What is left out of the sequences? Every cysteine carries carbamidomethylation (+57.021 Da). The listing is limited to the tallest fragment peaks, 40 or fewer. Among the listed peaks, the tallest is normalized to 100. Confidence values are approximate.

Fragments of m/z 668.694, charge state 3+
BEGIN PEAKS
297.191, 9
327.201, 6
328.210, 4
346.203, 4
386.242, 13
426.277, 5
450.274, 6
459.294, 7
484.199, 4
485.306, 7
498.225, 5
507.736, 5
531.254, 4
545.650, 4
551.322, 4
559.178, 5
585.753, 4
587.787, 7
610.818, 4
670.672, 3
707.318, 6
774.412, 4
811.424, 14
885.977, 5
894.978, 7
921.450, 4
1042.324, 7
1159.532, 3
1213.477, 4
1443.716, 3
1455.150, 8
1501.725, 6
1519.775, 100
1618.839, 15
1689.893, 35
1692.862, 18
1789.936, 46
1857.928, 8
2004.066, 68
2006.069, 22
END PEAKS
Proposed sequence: SKVAVPTTVHCDHLIQAK, probable, 90%
PTMs: only the fixed ones | Bonds covered: 7 of 17 | Observed mass: 2003.060 Da
Annotated peaks:
  297.19 b3-18
  346.20 y3
  386.24 b4
  459.29 y4
  485.31 b5
  610.82 y10^2+
  885.98 y16-18^2+
  894.98 y16^2+
  1519.78 y13
  1618.84 y14
  1689.89 y15
  2004.07 precursor

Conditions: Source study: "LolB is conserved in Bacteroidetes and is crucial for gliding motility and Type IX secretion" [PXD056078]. Sample: Flavobacterium johnsoniae. Digest: trypsin. The instrument was timsTOF Pro.